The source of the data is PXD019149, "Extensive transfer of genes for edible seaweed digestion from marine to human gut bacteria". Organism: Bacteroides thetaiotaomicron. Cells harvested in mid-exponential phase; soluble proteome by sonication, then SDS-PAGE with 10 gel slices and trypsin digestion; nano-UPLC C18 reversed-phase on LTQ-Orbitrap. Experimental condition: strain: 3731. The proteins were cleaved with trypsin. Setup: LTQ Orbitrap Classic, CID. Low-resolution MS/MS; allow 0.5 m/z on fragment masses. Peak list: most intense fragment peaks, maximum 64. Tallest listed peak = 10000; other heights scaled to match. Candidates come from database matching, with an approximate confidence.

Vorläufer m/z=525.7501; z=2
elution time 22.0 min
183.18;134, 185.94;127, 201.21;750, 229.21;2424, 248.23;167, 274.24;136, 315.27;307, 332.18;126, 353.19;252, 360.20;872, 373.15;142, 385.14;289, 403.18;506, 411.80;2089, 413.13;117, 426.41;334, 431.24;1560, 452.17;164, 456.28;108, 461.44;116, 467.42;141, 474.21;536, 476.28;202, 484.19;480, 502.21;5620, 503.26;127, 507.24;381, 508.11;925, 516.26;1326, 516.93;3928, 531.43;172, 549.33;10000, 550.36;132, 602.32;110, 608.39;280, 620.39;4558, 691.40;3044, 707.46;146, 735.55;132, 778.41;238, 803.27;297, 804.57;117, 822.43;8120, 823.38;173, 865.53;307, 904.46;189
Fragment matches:
- y2 +TK, 248.23
- y5 +PGM(ox), 549.33
- y6 +A, 620.39
- y7 +A, 691.40
- y8 +M, 822.43
- y8++, 411.80
- y9++ +E, 476.28
- b2 +VE, 229.21
- b3 +M, 360.20
- b4 +A, 431.24
- b5 +A, 502.21
- b8 +PGM(ox), 803.27
- b9 +T, 904.46
- b5-H2O, 484.19
- a2, 201.21
- a5, 474.21
- parent-H2O++, 516.93
- b5 isotope, 503.26
- y5 isotope, 550.36
- y8 isotope, 823.38
Leading candidate: VEMAAPGM(ox)TK
ID confidence: 99%
Not ruled out: none found
Calculated mass: 1049.4886 Da | Matched intensity: 86% | Bonds covered: 7 of 9 | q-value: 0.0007 | From protein: Hsp20/alpha crystallin family protein (DW011_06320, A0A0P0FDI3) | Residues: 45-54 | Stretches of unproven order: P6-M8